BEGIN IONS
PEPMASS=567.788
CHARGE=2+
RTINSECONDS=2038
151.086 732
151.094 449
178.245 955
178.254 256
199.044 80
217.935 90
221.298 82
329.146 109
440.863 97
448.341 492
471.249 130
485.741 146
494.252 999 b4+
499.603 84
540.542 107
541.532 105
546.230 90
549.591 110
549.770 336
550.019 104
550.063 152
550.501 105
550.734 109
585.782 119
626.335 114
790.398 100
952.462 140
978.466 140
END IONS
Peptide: ARHEFTEFV-(amid)
P(correct): 60%
Other candidates: something unlisted [40%]
Precursor neutral mass: 1133.561 Da

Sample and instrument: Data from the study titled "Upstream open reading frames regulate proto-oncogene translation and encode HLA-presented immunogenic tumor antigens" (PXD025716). Sample origin: Homo sapiens. Conditions of this sample: material: CD34-enriched hematopoietic progenitor cells from mobilized blood; clinical group: benign (no hematological malignancy); extract: HLA class I peptides (W6/32 immunoaffinity); method: nano-LC-MS/MS, Orbitrap Fusion Lumos, CID, positive. No protease step here; the peptides were measured undigested. Which fragmentation method? CID.